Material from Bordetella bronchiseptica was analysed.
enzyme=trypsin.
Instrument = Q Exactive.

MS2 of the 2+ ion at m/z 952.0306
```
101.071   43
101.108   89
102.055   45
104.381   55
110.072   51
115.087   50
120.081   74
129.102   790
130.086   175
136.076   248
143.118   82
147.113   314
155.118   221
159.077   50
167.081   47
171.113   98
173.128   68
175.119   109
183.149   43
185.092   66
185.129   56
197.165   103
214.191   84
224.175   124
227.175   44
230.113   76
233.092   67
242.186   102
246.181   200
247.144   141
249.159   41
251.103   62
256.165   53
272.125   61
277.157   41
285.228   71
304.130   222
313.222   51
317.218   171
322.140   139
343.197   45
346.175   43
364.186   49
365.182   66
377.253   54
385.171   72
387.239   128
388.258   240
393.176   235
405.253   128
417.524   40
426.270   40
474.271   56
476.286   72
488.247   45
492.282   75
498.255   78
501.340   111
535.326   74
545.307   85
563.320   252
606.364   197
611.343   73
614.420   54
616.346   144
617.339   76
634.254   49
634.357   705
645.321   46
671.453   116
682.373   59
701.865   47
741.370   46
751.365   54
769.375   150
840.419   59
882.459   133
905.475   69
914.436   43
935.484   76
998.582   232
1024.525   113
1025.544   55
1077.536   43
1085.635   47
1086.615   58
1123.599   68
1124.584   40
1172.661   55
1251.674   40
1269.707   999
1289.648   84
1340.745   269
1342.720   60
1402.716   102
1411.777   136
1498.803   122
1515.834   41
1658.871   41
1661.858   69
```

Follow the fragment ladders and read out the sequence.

Converting the precursor at m/z 952.0306 (2+) to neutral mass gives 1902.047 Da.

y ladder (C-terminus first), start = water + proton (19.018):
y1 147.113: +128.095 = K
y2 246.181: +99.068 = V
y3 317.218: +71.037 = A
y4 388.258: +71.040 = A
y5 501.340: +113.082 = L/I
y6 614.420: +113.080 = L/I
y7 671.453: +57.033 = G
y(n) 998.582: +327.129 = a gap that this step does not resolve
y(n) 1172.661: +174.079 = possibly S + S
y(n) 1269.707: +97.046 = P
y(n) 1340.745: +71.038 = A
y(n) 1411.777: +71.032 = A
y(n) 1498.803: +87.026 = S
y(n) 1661.858: +163.055 = Y
From the last y ion to the whole peptide (MH+): 241.20 = a gap that could be K + L/I

b ladder from the N-terminus, baseline proton = 1.007:
b2 242.186: +241.179 = a gap that could be K + L/I
b3 405.253: +163.067 = Y
b4 492.282: +87.029 = S
b5 563.320: +71.038 = A
b6 634.357: +71.037 = A
b(n) 905.475: +271.118 = a gap that could be D + R
b(n) 1289.648: +384.173 = a gap that this step does not resolve
b(n) 1402.716: +113.068 = L/I

That gives <gap 241.179>YSAAP<gap 174.079><gap 327.129>GLLAAVK; these steps do not settle the rest. Each L may be isoleucine.

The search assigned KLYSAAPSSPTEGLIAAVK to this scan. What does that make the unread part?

- KL: calculated 241.179, observed 241.179
- SS: calculated 174.064, observed 174.079
- PTE: calculated 327.143, observed 327.129
The whole peptide comes to 1902.046 Da, against 1902.047 measured.

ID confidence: 99%
Annotation: 101.108 a1 | 102.055 imm E | 129.102 y1-H2O | 130.086 y1-NH3 | 136.076 imm Y | 143.118 int. GL-CO | 147.113 y1 | 159.077 int. SA | 167.081 int. PS-H2O | 171.113 int. GL | 185.092 int. PS | 185.129 int. IA | 214.191 a2 | 224.175 b2-H2O | 227.175 int. LI | 230.113 int. SAA | 233.092 int. YS-H2O | 242.186 b2 | 246.181 y2 | 249.159 int. LY-CO | 251.103 int. YS | 256.165 int. IAA | 272.125 int. PSS | 277.157 int. LY | 304.130 int. YSA-H2O | 317.218 y3 | 322.140 int. YSA | 346.175 int. LYS-H2O | 364.186 int. LYS | 377.253 a3 | 385.171 int. PTEG | 387.239 b3-H2O | 388.258 y4 | 393.176 int. YSAA | 405.253 b3 | 474.271 b4-H2O | 492.282 b4 | 498.255 int. PTEGL | 501.340 y5 | 535.326 a5 | 545.307 b5-H2O | 563.320 b5 | 606.364 a6 | 611.343 int. PTEGLI | 614.420 y6 | 616.346 b6-H2O | 617.339 b6-NH3 | 634.357 b6 | 645.321 b13++ | 671.453 y7 | 701.865 b14++ | 905.475 b9 | 998.582 y10 | 1085.635 y11 | 1172.661 y12 | 1251.674 y13-H2O | 1269.707 y13 | 1289.648 b13 | 1340.745 y14 | 1402.716 b14 | 1411.777 y15 | 1498.803 y16 | 1661.858 y17